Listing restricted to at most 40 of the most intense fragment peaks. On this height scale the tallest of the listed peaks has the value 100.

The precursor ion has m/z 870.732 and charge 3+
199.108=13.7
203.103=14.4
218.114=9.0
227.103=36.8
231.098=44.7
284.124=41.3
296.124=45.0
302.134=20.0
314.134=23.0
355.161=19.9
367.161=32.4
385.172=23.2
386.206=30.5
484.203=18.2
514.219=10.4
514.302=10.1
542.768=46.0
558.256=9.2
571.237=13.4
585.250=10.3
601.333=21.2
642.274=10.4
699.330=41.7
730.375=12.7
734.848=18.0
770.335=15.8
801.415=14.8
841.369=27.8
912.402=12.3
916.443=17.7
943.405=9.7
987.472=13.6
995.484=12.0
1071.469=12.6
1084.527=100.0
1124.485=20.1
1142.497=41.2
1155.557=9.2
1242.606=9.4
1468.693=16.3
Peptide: TEAPADTEQQAPESAPADAESKPAQA, 99%
Mods: none
Bonds covered: 17 of 25
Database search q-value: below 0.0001
Protein match: Membrane protein (MXAN_5028, Q1D2E0)
Residues: 317-342
Organism: Myxococcus xanthus
Observed mass: 2609.174 Da
Assignments:
199.108=13.7 (internal PE-28)
203.103=14.4 (a2)
218.114=9.0 (y2)
227.103=36.8 (internal PE)
231.098=44.7 (b2)
284.124=41.3 (b3-18)
296.124=45.0 (internal PES-18)
302.134=20.0 (b3)
314.134=23.0 (internal PES)
355.161=19.9 (internal APAD)
367.161=32.4 (n/a)
385.172=23.2 (internal PADT)
386.206=30.5 (y4)
484.203=18.2 (internal PADAE)
514.219=10.4 (internal PADTE)
514.302=10.1 (y5)
542.768=46.0 (y11^2+)
558.256=9.2 (n/a)
571.237=13.4 (internal PADAES)
585.250=10.3 (b6)
601.333=21.2 (y6)
642.274=10.4 (internal PADTEQ)
699.330=41.7 (n/a)
730.375=12.7 (y7)
734.848=18.0 (y15^2+)
770.335=15.8 (n/a)
801.415=14.8 (y8)
841.369=27.8 (n/a)
912.402=12.3 (n/a)
916.443=17.7 (y9)
943.405=9.7 (b9)
987.472=13.6 (y10)
995.484=12.0 (n/a)
1071.469=12.6 (b10)
1084.527=100.0 (y11)
1124.485=20.1 (b11-18)
1142.497=41.2 (b11)
1155.557=9.2 (y12)
1242.606=9.4 (y13)
1468.693=16.3 (y15)

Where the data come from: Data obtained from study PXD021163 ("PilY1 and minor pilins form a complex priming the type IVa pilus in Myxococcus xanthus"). Sample species: Myxococcus xanthus DK 1622. Experimental condition: strain: DK1622 derivative. Proteins were subjected to digestion with trypsin. Analysis was carried out on Q Exactive.